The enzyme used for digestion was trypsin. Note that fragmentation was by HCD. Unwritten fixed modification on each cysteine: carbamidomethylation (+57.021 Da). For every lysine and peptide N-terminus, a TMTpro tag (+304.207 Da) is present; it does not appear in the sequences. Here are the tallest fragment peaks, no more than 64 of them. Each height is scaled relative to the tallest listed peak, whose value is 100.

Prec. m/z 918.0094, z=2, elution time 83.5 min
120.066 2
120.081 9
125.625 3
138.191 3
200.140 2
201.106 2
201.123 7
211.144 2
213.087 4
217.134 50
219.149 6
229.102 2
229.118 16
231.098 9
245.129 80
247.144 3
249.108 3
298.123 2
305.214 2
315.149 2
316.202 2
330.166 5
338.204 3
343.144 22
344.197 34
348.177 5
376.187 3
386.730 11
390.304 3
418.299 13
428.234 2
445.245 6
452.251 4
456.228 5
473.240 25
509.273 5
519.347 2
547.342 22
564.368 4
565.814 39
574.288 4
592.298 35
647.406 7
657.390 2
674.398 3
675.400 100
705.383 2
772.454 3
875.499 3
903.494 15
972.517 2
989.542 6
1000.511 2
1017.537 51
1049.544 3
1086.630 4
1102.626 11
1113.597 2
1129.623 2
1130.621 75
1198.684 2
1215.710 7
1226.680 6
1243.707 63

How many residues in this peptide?
13 residues long.

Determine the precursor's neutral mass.
M = (m/z − 1.00728) × 2 = 1834.004 Da.

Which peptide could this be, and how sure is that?
* LEQPMNLIPFVET (probable)

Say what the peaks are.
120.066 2 y1
120.081 9 imm F
125.625 3 ?
138.191 3 ?
200.140 2 ?
201.106 2 internal PM-28
201.123 7 internal VE-28
211.144 2 internal IP
213.087 4 ?
217.134 50 internal PF-28
219.149 6 internal FV-28
229.102 2 internal PM
229.118 16 internal VE
231.098 9 y2-18
245.129 80 internal PF
247.144 3 internal FV
249.108 3 y2
298.123 2 ?
305.214 2 whole tag
315.149 2 ?
316.202 2 ?
330.166 5 y3-18
338.204 3 ?
343.144 22 internal PMN
344.197 34 internal PFV
348.177 5 y3
376.187 3 internal FVE
386.730 11 ?
390.304 3 a1
418.299 13 b1
428.234 2 ?
445.245 6 ?
452.251 4 ?
456.228 5 internal PMNL
473.240 25 internal PFVE
509.273 5 ?
519.347 2 a2
547.342 22 b2
564.368 4 ?
565.814 39 ?
574.288 4 y5-18
592.298 35 y5
647.406 7 a3
657.390 2 b3-18
674.398 3 ?
675.400 100 b3
705.383 2 y6
772.454 3 b4
875.499 3 a5
903.494 15 b5
972.517 2 ?
989.542 6 a6
1000.511 2 b6-17
1017.537 51 b6
1049.544 3 ?
1086.630 4 ?
1102.626 11 a7
1113.597 2 b7-17
1129.623 2 ?
1130.621 75 b7
1198.684 2 ?
1215.710 7 a8
1226.680 6 b8-17
1243.707 63 b8

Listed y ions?
y1, y2, y3, y5 and y6.

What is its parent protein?
Citramalyl-CoA lyase, mitochondrial (Clybl, Q8R4N0), residues 158 to 170.

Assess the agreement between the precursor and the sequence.
Taking 918.0008 as the calculated m/z, the error equals +9.3 ppm.

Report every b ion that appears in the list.
b1, b2, b3, b4, b5, b6, b7 and b8.